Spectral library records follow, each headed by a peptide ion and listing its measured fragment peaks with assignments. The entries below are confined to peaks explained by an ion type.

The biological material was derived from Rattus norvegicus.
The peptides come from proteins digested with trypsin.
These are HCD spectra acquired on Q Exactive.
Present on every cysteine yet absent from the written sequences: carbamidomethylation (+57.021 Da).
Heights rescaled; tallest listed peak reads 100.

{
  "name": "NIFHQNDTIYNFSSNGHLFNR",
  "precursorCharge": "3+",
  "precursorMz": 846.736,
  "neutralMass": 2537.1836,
  "m_z": [175.119,200.140,228.134,278.114,289.161,436.232,512.259,549.315,640.322,743.387,857.426,869.388,944.470,952.423,970.431,1014.474,1031.499,1065.505,1066.495,1083.518,1178.555,1246.581,1292.624,1360.641,1455.665],
  "relInt": [42,70,41,32,23,38,21,27,19,36,28,20,69,27,45,19,100,29,18,56,45,23,45,20,37],
  "annotation": ["y1","a2","b2","internal YN","y2","y3","b4","y4","b5","y6","y7","b7","y8","b8-H2O","b8","y9-NH3","y9","b9-H2O","b9-NH3","b9","y10","b10","y11","b11","y12"]
}
How sure: confident

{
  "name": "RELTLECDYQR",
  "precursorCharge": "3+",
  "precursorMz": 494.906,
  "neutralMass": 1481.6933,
  "m_z": [175.119,466.241,482.272,500.283,581.271,613.365,741.300],
  "relInt": [100,39,27,47,32,52,49],
  "annotation": ["y1","y3","b4-H2O","b4","y4","b5","y5"]
}
How sure: confident

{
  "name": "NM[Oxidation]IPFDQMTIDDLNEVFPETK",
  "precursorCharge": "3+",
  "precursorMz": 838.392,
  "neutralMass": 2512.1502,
  "m_z": [217.133,227.103,230.150,244.094,245.129,248.161,262.086,311.172,328.150,343.163,360.155,375.170,456.246,474.256,488.214,619.257,621.324,849.439,862.373,963.476,993.410,1191.578,1306.611],
  "relInt": [7,13,7,13,8,36,84,7,10,7,12,35,9,100,16,11,41,12,16,21,8,9,19],
  "annotation": ["internal PF-CO","internal PE","y2-H2O","internal DQ","internal PF","y2","b2","y5(2+)","internal PET","internal DLN","internal PFD","b3","y4-H2O","y4","internal PFDQ","internal PFDQM","y5","y7","b7","y8","b8","y10","y11"]
}
How sure: confident

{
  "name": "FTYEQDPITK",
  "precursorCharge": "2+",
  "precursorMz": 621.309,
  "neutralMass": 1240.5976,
  "m_z": [147.113,221.129,231.113,237.123,247.108,248.161,249.124,265.118,293.113,394.176,458.297,573.324,684.351,701.382,812.412,830.423,993.488,1094.533],
  "relInt": [24,75,20,32,15,36,40,60,30,19,100,18,14,37,14,50,85,21],
  "annotation": ["y1","a2","b2-H2O","internal TY-CO","internal TY-H2O","y2","b2","internal TY","internal YE","b3-H2O","y4","y5","y6-NH3","y6","y7-H2O","y7","y8","y9"]
}
How sure: confident